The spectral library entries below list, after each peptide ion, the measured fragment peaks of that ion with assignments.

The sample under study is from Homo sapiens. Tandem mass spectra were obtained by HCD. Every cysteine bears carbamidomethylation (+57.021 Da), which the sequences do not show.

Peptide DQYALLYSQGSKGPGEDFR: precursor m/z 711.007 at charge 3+
- 120.081 (29) (immonium F)
- 129.066 (8)
- 129.102 (17)
- 133.043 (6)
- 133.061 (58)
- 136.075 (39) (immonium Y)
- 147.113 (7)
- 157.133 (5) (internal-AL-CO)
- 175.119 (17) (y1)
- 181.060 (5)
- 184.071 (5)
- 185.128 (9) (internal-AL)
- 187.144 (5)
- 199.180 (6) (internal-LL-CO)
- 207.112 (6) (internal-YA-CO)
- 209.056 (9)
- 216.098 (9) (a2)
- 226.082 (12) (b2-H2O)
- 227.066 (24) (b2-NH3)
- 227.175 (6) (internal-LL)
- 235.107 (14) (internal-YA)
- 244.092 (100) (b2)
- 244.164 (12)
- 247.107 (9)
- 249.159 (7)
- 258.089 (6)
- 298.212 (7) (internal-ALL)
- 322.187 (87) (y2)
- 348.191 (15) (internal-YAL)
- 372.129 (6)
- 390.130 (6) (b3-NH3)
- 407.155 (27) (b3)
- 461.166 (8) (b4-NH3)
- 478.192 (12) (b4)
- 521.782 (6)
- 522.282 (14)
- 525.252 (4) (y10++)
- 580.775 (5) (y11-NH3++)
- 587.300 (5)
- 591.275 (5) (b5)
- 620.308 (5)
- 632.797 (17) (y12++)
- 705.000 (5) (prec-H2O+++)
- 705.322 (6)
- 714.328 (24) (y13++)
- 720.331 (13) (y6)
- 770.871 (26) (y14++)
- 777.352 (33) (y7)
- 827.414 (20) (y15++)
- 831.416 (5)
- 862.933 (16) (y16++)
- 879.939 (16)
- 905.446 (8) (y8)
- 943.409 (5)
- 944.463 (12) (y17++)
- 944.966 (18) (y17++ iso1)
- 992.476 (6) (y9)
- 1042.553 (5)
- 1043.550 (11)
- 1049.501 (19) (y10)
- 1106.472 (4)
- 1177.562 (8) (y11)
- 1264.586 (19) (y12)
- 1427.645 (10) (y13)
Estimated confidence: 99%

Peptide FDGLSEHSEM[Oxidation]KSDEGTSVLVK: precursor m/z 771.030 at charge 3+
- 110.071 (39) (immonium H)
- 116.070 (18)
- 120.080 (100) (immonium F)
- 129.102 (52) (y1-H2O)
- 130.086 (27) (y1-NH3)
- 136.075 (17)
- 138.055 (9)
- 143.118 (7) (internal-GL-CO)
- 147.113 (59) (y1)
- 159.076 (6) (internal-GT)
- 171.077 (16)
- 171.112 (15) (internal-GL)
- 173.091 (16)
- 175.119 (18)
- 201.123 (5) (internal-LS)
- 217.096 (16)
- 235.107 (24) (a2)
- 246.180 (25) (y2)
- 263.102 (29) (b2)
- 266.112 (8)
- 286.139 (47) (internal-DGL)
- 320.122 (56) (b3)
- 325.151 (7)
- 341.181 (6)
- 359.264 (14) (y3)
- 369.173 (9)
- 387.201 (8)
- 405.213 (14)
- 439.722 (22)
- 581.817 (7) (y11++)
- 626.960 (14)
- 632.275 (16)
- 639.272 (7) (b11++)
- 662.339 (7)
- 662.662 (6)
- 663.311 (16)
- 670.390 (6)
- 671.352 (7)
- 680.339 (6)
- 683.663 (21) (y19+++)
- 703.434 (13) (y7)
- 740.322 (5)
- 749.693 (21) (prec-CH4SO+++)
- 787.360 (5)
- 799.907 (8) (y15-CH4SO++)
- 827.434 (20)
- 831.899 (16) (y15++)
- 832.473 (5) (y8)
- 878.432 (13)
- 896.576 (7)
- 907.939 (9) (y17-CH4SO++)
- 939.940 (18) (y17++)
- 940.436 (25) (y17++ iso1)
- 947.511 (8) (y9)
- 953.907 (5)
- 956.002 (16)
- 1024.982 (20) (y19++)
- 1034.533 (9) (y10)
- 1050.507 (7)
- 1083.010 (5)
- 1124.687 (5)
- 1126.491 (16)
- 1149.453 (6) (b10)
- 2134.837 (5)
Estimated confidence: 99%